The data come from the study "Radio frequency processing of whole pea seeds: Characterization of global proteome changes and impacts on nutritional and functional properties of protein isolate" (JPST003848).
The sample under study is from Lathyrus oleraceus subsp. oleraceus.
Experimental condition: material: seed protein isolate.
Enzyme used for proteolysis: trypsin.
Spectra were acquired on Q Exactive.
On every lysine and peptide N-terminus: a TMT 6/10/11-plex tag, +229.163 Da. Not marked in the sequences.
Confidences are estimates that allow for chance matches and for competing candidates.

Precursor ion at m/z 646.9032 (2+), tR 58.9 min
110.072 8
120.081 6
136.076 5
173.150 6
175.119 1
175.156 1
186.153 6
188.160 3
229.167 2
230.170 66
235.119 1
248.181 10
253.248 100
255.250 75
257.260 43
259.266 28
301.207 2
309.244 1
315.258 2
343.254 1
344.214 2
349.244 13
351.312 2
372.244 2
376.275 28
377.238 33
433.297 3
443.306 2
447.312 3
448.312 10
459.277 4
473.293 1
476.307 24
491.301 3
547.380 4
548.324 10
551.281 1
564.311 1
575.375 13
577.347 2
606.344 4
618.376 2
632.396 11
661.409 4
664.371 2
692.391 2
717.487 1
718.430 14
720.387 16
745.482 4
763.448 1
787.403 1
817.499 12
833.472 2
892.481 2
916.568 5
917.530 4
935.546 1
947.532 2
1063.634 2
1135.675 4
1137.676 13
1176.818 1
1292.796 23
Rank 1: FVVGLGDK
Conf.: 99%
Molecular formula: C55[13C]8H103N11[15N]2O15
Calculated monoisotopic mass: 1291.7906 Da
Precursor error: +1.0 ppm
Share of listed intensity explained: 44%
Cleavages seen: 7 of 7
Source protein: 26S proteasome regulatory subunit 7 (KIW84_045619, A0A9D4XKM9)
Position in protein: 114-121
Protein's organism: Pisum sativum
What each peak is:
110.072 8 ?
120.081 6 imm(F)
136.076 5 ?
173.150 6 ?
175.119 1 ?
175.156 1 ?
186.153 6 ?
188.160 3 ?
229.167 2 ?
230.170 66 tag ion
235.119 1 ?
248.181 10 ?
253.248 100 ?
255.250 75 ?
257.260 43 ?
259.266 28 ?
301.207 2 ?
309.244 1 ?
315.258 2 ?
343.254 1 ?
344.214 2 ?
349.244 13 a1
351.312 2 ?
372.244 2 ?
376.275 28 y1
377.238 33 b1
433.297 3 ?
443.306 2 ?
447.312 3 ?
448.312 10 a2
459.277 4 ?
473.293 1 y2-H2O
476.307 24 b2
491.301 3 y2
547.380 4 a3
548.324 10 y3
551.281 1 ?
564.311 1 ?
575.375 13 b3
577.347 2 ?
606.344 4 ?
618.376 2 ?
632.396 11 b4
661.409 4 y4
664.371 2 ?
692.391 2 ?
717.487 1 a5
718.430 14 y5
720.387 16 ?
745.482 4 b5
763.448 1 ?
787.403 1 ?
817.499 12 y6
833.472 2 ?
892.481 2 ?
916.568 5 y7
917.530 4 b7
935.546 1 ?
947.532 2 ?
1063.634 2 ?
1135.675 4 ?
1137.676 13 ?
1176.818 1 ?
1292.796 23 precursor